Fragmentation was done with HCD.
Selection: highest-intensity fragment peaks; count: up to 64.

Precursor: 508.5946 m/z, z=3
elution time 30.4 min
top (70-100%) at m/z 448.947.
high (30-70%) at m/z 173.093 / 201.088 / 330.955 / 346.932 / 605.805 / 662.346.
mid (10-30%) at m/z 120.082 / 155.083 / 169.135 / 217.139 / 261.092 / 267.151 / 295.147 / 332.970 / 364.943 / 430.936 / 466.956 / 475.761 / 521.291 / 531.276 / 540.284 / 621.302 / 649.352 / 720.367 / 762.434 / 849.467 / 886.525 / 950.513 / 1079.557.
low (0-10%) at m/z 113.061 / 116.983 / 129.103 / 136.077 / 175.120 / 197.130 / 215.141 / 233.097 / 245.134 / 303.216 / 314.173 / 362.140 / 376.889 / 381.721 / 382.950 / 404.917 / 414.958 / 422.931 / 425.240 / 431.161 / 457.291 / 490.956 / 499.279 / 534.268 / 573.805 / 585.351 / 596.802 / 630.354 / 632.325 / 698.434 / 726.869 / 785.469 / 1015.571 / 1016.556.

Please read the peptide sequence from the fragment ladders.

The neutral mass calculated from the precursor m/z 508.5946 and charge 3+ is 1522.762 Da.

Stepping through the y ions from the C-terminus, beginning from water plus a proton (19.018):
y1 175.120: +156.102 = R
y2 303.216: +128.096 = K
y4 521.291: +218.075 = a gap, perhaps A + M(+15.99), or M + S
y5 649.352: +128.061 = Q
y6 762.434: +113.082 = L/I
y7 849.467: +87.033 = S
y8 950.513: +101.046 = T
y9 1079.557: +129.044 = E
What is left from the last y ion to MH+: 444.21 = a gap that this step does not resolve

b ions: N-terminus first, starting mass one proton (1.007):
b2 201.088: +200.081 = a gap, perhaps A + E
b3 314.173: +113.085 = L/I

Across the two ladders, b 314.173 to the complement of y 1079.557: 131.05 = M

Reading, N- to C-terminus: <gap 200.081>LMETSLQ<gap 218.075>KR (unresolved stretches are given as masses). Leu and Ile weigh the same, so both are written L.

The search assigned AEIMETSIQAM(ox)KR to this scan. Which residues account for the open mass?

200.081 = AE (calculated 200.080)
218.075 = AM(ox) (calculated 218.073)
The peptide's calculated mass is 1522.748 Da.

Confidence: almost certain
Assigned peaks: 175.120 (y1 +R) | 303.216 (y2 +K) | 521.291 (y4 +AM(ox)) | 649.352 (y5 +Q) | 762.434 (y6 +I) | 381.721 (y6 2+) | 849.467 (y7 +S) | 425.240 (y7 2+) | 950.513 (y8 +T) | 475.761 (y8 2+) | 1079.557 (y9 +E) | 540.284 (y9 2+) | 605.805 (y10 2+ +M) | 662.346 (y11 2+ +I) | 726.869 (y12 2+ +E) | 201.088 (b2 +AE) | 314.173 (b3 +I) | 457.291 (y4-CH4SO) | 585.351 (y5-CH4SO) | 632.325 (y5-NH3) | 698.434 (y6-CH4SO) | 785.469 (y7-CH4SO) | 531.276 (y9-H2O 2+) | 573.805 (y10-CH4SO 2+) | 596.802 (y10-H2O 2+) | 173.093 (a2) | 217.139 (internal-IM-CO) | 233.097 (internal-ME-CO) | 245.134 (internal-IM) | 261.092 (internal-ME) | 362.140 (internal-MET)